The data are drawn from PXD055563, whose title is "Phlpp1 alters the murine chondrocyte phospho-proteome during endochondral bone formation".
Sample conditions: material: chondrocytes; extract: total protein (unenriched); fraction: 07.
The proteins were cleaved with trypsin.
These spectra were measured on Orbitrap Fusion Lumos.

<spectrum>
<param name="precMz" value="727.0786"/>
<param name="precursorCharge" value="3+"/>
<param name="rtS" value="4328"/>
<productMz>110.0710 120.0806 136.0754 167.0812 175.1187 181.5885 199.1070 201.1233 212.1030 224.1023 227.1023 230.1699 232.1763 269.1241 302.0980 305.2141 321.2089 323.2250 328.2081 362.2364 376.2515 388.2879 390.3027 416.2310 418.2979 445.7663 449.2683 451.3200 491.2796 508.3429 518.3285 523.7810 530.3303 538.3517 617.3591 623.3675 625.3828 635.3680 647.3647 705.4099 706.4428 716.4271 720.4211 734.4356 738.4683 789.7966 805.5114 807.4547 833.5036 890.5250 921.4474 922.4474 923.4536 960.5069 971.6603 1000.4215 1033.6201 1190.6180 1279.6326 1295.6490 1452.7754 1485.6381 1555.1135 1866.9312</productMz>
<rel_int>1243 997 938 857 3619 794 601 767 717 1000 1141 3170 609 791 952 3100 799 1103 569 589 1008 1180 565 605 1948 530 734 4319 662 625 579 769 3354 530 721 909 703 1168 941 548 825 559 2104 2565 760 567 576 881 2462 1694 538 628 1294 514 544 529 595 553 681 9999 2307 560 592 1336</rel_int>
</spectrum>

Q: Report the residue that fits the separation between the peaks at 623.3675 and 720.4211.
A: Between the peaks lies a gap of 97.0536, matching proline (P), for which the residue mass is 97.0528.

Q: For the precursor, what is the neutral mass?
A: Subtract 1.00728 from the m/z and multiply the result by 3: 2178.214 Da.

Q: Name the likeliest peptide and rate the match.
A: {"(+304.21)-GVSSVVGPSAVGASPGDK(+304.21)": "99%"}

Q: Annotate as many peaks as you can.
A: [(451.32, "y(1)"), (623.37, "y(3)"), (720.42, "y(4)"), (807.45, "y(5)"), (362.24, "b(1)"), (635.37, "b(4)"), (734.44, "b(5)"), (833.50, "b(6)"), (890.53, "b(7)"), (530.33, "b(3)-H2O"), (617.36, "b(4)-H2O"), (716.43, "b(5)-H2O"), (706.44, "a(5)"), (805.51, "a(6)"), (305.21, "cleaved tag")]

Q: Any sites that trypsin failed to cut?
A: Missed cleavages: none.

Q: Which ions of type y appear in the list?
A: y1, y3, y4 and y5.